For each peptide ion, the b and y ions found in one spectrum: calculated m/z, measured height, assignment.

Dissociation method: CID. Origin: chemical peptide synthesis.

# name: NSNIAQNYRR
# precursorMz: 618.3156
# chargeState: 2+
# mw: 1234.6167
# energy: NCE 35
Ion m/z|height|annotation
175.119|0.158|y1
202.082|0.368|b2
316.125|0.316|b3
368.696|0.368|y5²⁺
404.215|0.211|y6²⁺
429.209|0.316|b4
460.757|0.211|y7²⁺
494.283|0.105|y3
500.246|0.105|b5
517.778|0.316|y8²⁺
561.294|0.368|y9²⁺
736.385|0.105|y5
807.422|0.263|y6
1034.549|0.053|y8
1061.512|1.000|b9
//

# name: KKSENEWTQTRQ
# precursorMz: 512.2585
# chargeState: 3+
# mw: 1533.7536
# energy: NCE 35
Ion m/z|height|annotation
147.076|0.027|y1
257.197|0.093|b2
266.646|0.027|y4²⁺
294.161|0.027|b5²⁺
303.178|0.080|y2
317.169|0.147|y5²⁺
358.682|0.093|b6²⁺
404.225|0.440|y3
410.209|0.133|y6²⁺
451.722|0.427|b7²⁺
473.272|0.067|b4
474.730|0.027|y7²⁺
502.246|0.467|b8²⁺
531.752|0.013|y8²⁺
532.284|0.693|y4
566.275|0.160|b9²⁺
587.315|0.040|b5
616.799|0.093|b10²⁺
633.331|0.907|y5
694.849|1.000|b11²⁺
703.837|0.133|y11²⁺
716.357|0.147|b6
819.411|0.107|y6
902.437|0.080|b7
1003.484|0.027|b8
//

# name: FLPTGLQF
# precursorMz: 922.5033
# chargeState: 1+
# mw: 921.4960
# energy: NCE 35
Ion m/z|height|annotation
516.282|0.030|b5
629.366|0.220|b6
662.351|1.000|y6
757.424|0.240|b7
//

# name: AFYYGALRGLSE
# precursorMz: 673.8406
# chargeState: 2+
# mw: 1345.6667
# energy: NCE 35
Ion m/z|height|annotation
219.113|0.040|b2
235.092|0.350|y2
382.176|0.160|b3
405.198|0.110|y4
471.745|0.010|b8²⁺
483.256|0.020|y9²⁺
500.256|0.040|b9²⁺
545.239|0.090|b4
556.798|0.140|b10²⁺
561.299|0.270|y5
564.788|0.360|y10²⁺
600.314|0.290|b11²⁺
602.261|0.070|b5
638.322|0.030|y11²⁺
745.420|0.080|y7
786.382|0.160|b7
802.442|0.400|y8
942.483|0.470|b8
965.505|0.290|y9
999.505|0.070|b9
1112.589|1.000|b10
1128.568|0.120|y10
1199.621|0.110|b11
//

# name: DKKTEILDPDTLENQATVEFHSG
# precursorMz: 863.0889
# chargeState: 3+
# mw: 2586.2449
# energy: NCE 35
Ion m/z|height|annotation
300.130|0.050|y3
358.203|0.010|b6²⁺
372.224|0.010|b3
414.745|0.030|b7²⁺
424.201|0.020|y8²⁺
447.199|0.080|y4
472.258|0.070|b8²⁺
473.272|0.020|b4
488.230|0.020|y9²⁺
520.785|0.020|b9²⁺
545.252|0.020|y10²⁺
576.241|0.200|y5
578.298|0.060|b10²⁺
602.314|0.030|b5
609.773|0.020|y11²⁺
628.822|0.050|b11²⁺
666.315|0.040|y12²⁺
675.310|0.180|y6
685.364|0.210|b12²⁺
715.398|0.100|b6
716.839|0.080|y13²⁺
749.885|0.170|b13²⁺
774.352|0.030|y14²⁺
776.357|0.420|y7
806.907|0.180|b14²⁺
822.879|1.000|y15²⁺
828.483|0.220|b7
847.394|0.280|y8
870.936|0.040|b15²⁺
880.392|0.040|y16²⁺
906.455|0.170|b16²⁺
936.934|0.020|y17²⁺
943.509|0.750|b8
956.979|0.070|b17²⁺
975.453|0.100|y9
993.476|0.040|y18²⁺
1006.513|0.240|b18²⁺
1040.562|0.020|b9
1057.997|0.030|y19²⁺
1071.034|0.260|b19²⁺
1089.496|0.200|y10
1108.521|0.040|y20²⁺
1144.568|0.120|b20²⁺
1155.589|0.080|b10
1172.569|0.050|y21²⁺
1213.098|0.020|b21²⁺
1218.539|0.120|y11
1256.637|0.040|b11
1331.623|0.030|y12
1369.721|0.030|b12
1432.670|0.040|y13
1498.764|0.030|b13
1644.750|0.010|y15
//

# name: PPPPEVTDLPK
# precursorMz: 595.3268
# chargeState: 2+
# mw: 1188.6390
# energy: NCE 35
Ion m/z|height|annotation
195.113|0.020|b2
244.166|0.060|y2
357.250|0.150|y3
449.748|0.100|y8²⁺
472.277|0.030|y4
498.274|1.000|y9²⁺
518.261|0.020|b5
546.800|0.730|y10²⁺
573.324|0.040|y5
672.393|0.030|y6
718.377|0.020|b7
801.435|0.020|y7
833.404|0.200|b8
898.488|0.080|y8
946.488|0.110|b9
995.541|0.280|y9
1092.594|0.030|y10
//

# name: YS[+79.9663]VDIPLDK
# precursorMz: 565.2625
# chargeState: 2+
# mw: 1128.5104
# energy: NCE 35
Ion m/z|height|annotation
262.140|0.030|y2
331.069|0.080|b2
375.224|0.040|y3
400.232|0.040|y7²⁺
430.137|0.140|b3
472.277|1.000|y4
483.731|0.020|y8²⁺
545.164|0.150|b4
585.361|0.130|y5
658.248|0.180|b5
700.388|0.240|y6
755.301|0.010|b6
799.456|0.180|y7
868.385|0.040|b7
966.454|0.040|y8
983.412|0.030|b8
//

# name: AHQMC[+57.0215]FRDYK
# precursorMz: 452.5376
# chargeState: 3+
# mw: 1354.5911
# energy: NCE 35
Ion m/z|height|annotation
147.113|0.020|y1
209.103|0.150|b2
310.176|0.670|y2
314.620|0.010|b5²⁺
337.162|0.030|b3
425.203|0.320|y3
510.225|0.030|y7²⁺
523.718|1.000|b8²⁺
574.255|0.250|y8²⁺
605.250|0.070|b9²⁺
642.784|0.020|y9²⁺
//

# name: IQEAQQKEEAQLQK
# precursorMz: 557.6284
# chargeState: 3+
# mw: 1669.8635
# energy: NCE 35
Ion m/z|height|annotation
242.150|0.070|b2
371.193|0.020|b3
388.255|0.010|y3
478.246|0.020|b8²⁺
487.269|0.020|y8²⁺
516.314|0.020|y4
542.767|0.050|b9²⁺
587.351|0.030|y5
615.328|0.020|y10²⁺
642.315|0.020|b11²⁺
650.846|0.100|y11²⁺
698.347|0.020|b6
715.368|1.000|y12²⁺
762.886|0.010|b13²⁺
779.397|0.200|y13²⁺
845.436|0.020|y7
//

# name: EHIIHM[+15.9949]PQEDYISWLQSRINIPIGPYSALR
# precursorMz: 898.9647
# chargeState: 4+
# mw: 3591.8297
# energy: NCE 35
Ion m/z|height|annotation
353.698|0.020|y6²⁺
380.193|0.030|b3
382.208|0.020|y7²⁺
437.716|0.010|b7²⁺
446.272|0.020|y4
470.543|0.020|b11³⁺
487.277|0.550|y9²⁺
490.624|0.010|y13³⁺
537.249|0.020|b13³⁺
543.819|0.040|y10²⁺
566.266|0.020|b9²⁺
599.275|0.030|b14³⁺
600.840|0.020|y11²⁺
609.336|0.040|y5
623.780|0.100|b10²⁺
630.336|0.020|b5
636.970|0.020|b15³⁺
657.382|0.040|y12²⁺
662.042|0.020|y17³⁺
679.656|0.030|b16³⁺
691.053|0.050|y18³⁺
705.311|0.240|b11²⁺
706.388|0.210|y6
708.667|0.030|b17³⁺
728.748|0.030|y19³⁺
735.433|0.130|y13²⁺
760.700|0.280|b18³⁺
761.853|0.280|b12²⁺
763.410|0.480|y7
777.371|0.040|b6
778.949|0.120|y14²⁺
783.102|0.030|y20³⁺
798.395|0.100|b19³⁺
805.369|0.140|b13²⁺
821.445|0.030|y21³⁺
836.409|0.730|b20³⁺
842.978|0.190|y15²⁺
864.459|0.080|y22³⁺
874.424|1.000|b7
876.494|0.160|y8
907.145|0.030|y23³⁺
939.496|0.110|y24³⁺
944.150|0.040|b23³⁺
954.951|0.220|b15²⁺
963.157|0.070|b24³⁺
973.547|0.970|y9
988.508|0.070|y25³⁺
992.560|0.230|y17²⁺
995.508|0.050|b25³⁺
1002.483|0.050|b8
1018.980|0.130|b16²⁺
1034.194|0.060|y26³⁺
1036.076|0.610|y18²⁺
1049.862|0.030|b26³⁺
1062.496|0.060|b17²⁺
1078.873|0.040|b27³⁺
1086.631|0.060|y10
1092.618|0.190|y19²⁺
1102.552|0.030|b28³⁺
1109.583|0.140|y28³⁺
1131.525|0.080|b9
1140.547|0.160|b18²⁺
1155.270|0.030|y29³⁺
1174.150|0.100|y20²⁺
1197.089|0.060|b19²⁺
1200.674|0.080|y11
1231.663|0.090|y21²⁺
1246.552|0.070|b10
1254.110|0.250|b20²⁺
1296.184|0.050|y22²⁺
1310.652|0.680|b21²⁺
1313.758|0.080|y12
1409.615|0.030|b11
1415.721|0.040|b23²⁺
1444.232|0.020|b24²⁺
//

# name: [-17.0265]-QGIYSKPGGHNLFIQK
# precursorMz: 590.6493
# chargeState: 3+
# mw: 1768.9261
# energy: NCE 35
Ion m/z|height|annotation
275.171|0.030|y2
282.145|0.020|b3
324.708|0.010|y5²⁺
379.198|0.050|b7²⁺
381.729|0.010|y6²⁺
388.255|0.080|y3
445.208|0.080|b4
450.259|0.100|y7²⁺
478.769|0.060|y8²⁺
504.749|0.360|b10²⁺
507.280|0.060|y9²⁺
532.240|0.180|b5
535.324|0.250|y4
555.806|0.760|y10²⁺
561.770|0.420|b11²⁺
618.312|0.080|b12²⁺
619.854|0.310|y11²⁺
648.408|0.150|y5
660.335|0.040|b6
663.370|1.000|y12²⁺
691.846|0.160|b13²⁺
744.902|0.310|y13²⁺
748.388|0.200|b14²⁺
757.388|0.060|b7
762.451|0.290|y6
801.444|0.020|y14²⁺
812.418|0.210|b15²⁺
814.409|0.020|b8
829.954|0.020|y15²⁺
871.431|0.020|b9
899.510|0.020|y7
956.531|0.020|y8
1008.490|0.010|b10
1110.605|0.050|y10
//

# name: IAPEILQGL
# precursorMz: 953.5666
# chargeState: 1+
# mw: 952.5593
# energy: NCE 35
Ion m/z|height|annotation
411.224|0.040|b4
430.266|0.030|y4
524.308|0.170|b5
543.350|0.030|y5
637.392|0.310|b6
765.451|0.530|b7
769.445|1.000|y7
822.472|0.230|b8
840.483|0.020|y8
//

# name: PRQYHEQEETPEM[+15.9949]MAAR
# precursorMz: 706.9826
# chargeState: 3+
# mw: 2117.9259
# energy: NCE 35
Ion m/z|height|annotation
246.156|0.020|y2
254.161|0.060|b2
298.138|0.010|y5²⁺
317.193|0.020|y3
341.675|0.070|b5²⁺
382.220|0.040|b3
406.196|0.110|b6²⁺
411.186|0.170|y7²⁺
448.234|0.020|y4
461.710|0.050|y8²⁺
470.225|0.250|b7²⁺
526.231|0.040|y9²⁺
534.747|0.440|b8²⁺
545.283|0.090|b4
590.752|0.110|y10²⁺
595.269|0.130|y5
599.268|0.400|b9²⁺
649.792|1.000|b10²⁺
654.782|0.090|y11²⁺
682.342|0.360|b5
698.318|1.000|b11²⁺
719.303|0.010|y12²⁺
724.312|0.060|y6
762.839|0.060|b12²⁺
787.832|0.040|y13²⁺
811.385|0.150|b6
821.364|0.940|y7
836.357|0.010|b13²⁺
869.364|0.060|y14²⁺
901.877|0.030|b14²⁺
922.412|0.280|y8
933.393|0.030|y15²⁺
937.396|0.040|b15²⁺
939.443|0.040|b7
972.914|0.060|b16²⁺
1011.444|0.030|y16²⁺
1051.455|0.130|y9
1068.486|0.020|b8
1180.497|0.070|y10
1197.528|0.040|b9
1298.576|0.050|b10
1308.556|0.020|y11
//

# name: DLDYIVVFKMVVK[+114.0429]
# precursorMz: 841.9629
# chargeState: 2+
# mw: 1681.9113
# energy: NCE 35
Ion m/z|height|annotation
261.156|0.440|y1
344.145|0.180|b3
360.224|0.860|y2
459.293|0.090|y3
507.209|0.300|b4
532.320|0.020|y8²⁺
547.300|0.030|b9²⁺
588.862|0.030|y9²⁺
590.333|0.220|y4
612.820|0.020|b10²⁺
620.293|0.340|b5
662.354|0.010|b11²⁺
670.394|0.100|y10²⁺
711.889|0.050|b12²⁺
718.428|0.530|y5
719.361|0.750|b6
727.907|0.060|y11²⁺
818.429|0.540|b7
865.496|0.740|y6
964.565|0.670|y7
965.498|0.870|b8
1063.633|0.710|y8
1093.593|0.060|b9
1176.717|0.210|y9
1224.633|0.130|b10
1323.702|1.000|b11
1339.781|0.020|y10
1422.770|0.760|b12
//